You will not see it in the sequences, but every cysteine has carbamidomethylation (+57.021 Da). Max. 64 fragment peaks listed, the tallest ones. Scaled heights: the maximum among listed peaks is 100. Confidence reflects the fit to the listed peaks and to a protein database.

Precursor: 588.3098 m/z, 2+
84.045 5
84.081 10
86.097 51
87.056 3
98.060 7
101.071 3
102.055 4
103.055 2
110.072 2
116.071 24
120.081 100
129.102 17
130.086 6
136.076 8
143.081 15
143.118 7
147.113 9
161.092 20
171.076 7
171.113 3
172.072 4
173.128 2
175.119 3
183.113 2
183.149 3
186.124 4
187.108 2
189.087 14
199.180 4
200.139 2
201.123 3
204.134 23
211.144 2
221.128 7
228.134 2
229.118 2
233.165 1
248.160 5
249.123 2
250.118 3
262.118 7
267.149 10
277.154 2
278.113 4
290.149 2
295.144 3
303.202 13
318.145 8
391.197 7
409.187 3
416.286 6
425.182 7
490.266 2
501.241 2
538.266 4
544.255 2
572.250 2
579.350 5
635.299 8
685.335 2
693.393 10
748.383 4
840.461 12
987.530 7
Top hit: STFFNYLVGK
Reliability: very high
Other possibilities: nothing close
PTMs: none
Molecular formula: C57H82N12O15
Calculated monoisotopic mass: 1174.6023 Da
Matched intensity: 76%
Cleavages seen: 8 of 9
Source protein: GTPase Der (der, A3DE77)
Location: 17-26
Taxon: Acetivibrio thermocellus
Residues whose order the peaks leave open: S1-T2
Matched peaks: 84.08 = Imm-K-NH3, 86.10 = Imm-L/I, 87.06 = Imm-N, 120.08 = Imm-F, 129.10 = y_1-H2O, 130.09 = y_1-NH3, 136.08 = Imm-Y, 147.11 = y_1, 161.09 = a_2, 171.08 = b_2-H2O, 186.12 = y_2-H2O, 187.11 = y_2-NH3, 189.09 = b_2, 204.13 = y_2, 221.13 = internal-TF-CO, 249.12 = internal-TF, 250.12 = internal-NY-CO, 262.12 = internal-FN, 267.15 = internal-FF-CO, 277.15 = internal-YL, 278.11 = internal-NY, 295.14 = internal-FF, 303.20 = y_3, 318.15 = b_3-H2O, 391.20 = internal-NYL, 409.19 = internal-FFN, 416.29 = y_4, 425.18 = internal-FNY, 490.27 = internal-NYLV, 538.27 = internal-FNYL, 572.25 = internal-FFNY, 579.35 = y_5, 693.39 = y_6, 840.46 = y_7, 987.53 = y_8

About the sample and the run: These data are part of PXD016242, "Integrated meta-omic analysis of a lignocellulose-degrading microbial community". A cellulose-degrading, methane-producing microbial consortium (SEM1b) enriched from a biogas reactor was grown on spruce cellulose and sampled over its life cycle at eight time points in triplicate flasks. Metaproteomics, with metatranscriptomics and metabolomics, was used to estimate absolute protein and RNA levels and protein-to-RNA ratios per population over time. The sample: organism: SEM1b microbial consortium (Ruminiclostridium thermocellum, Coprothermobacter proteolyticus, Methanothermobacter thermautotrophicus and others); material: cells from culture; medium: spruce cellulose medium; time: 23 h. The digest was prepared with trypsin. Which instrument and fragmentation? Q Exactive and HCD.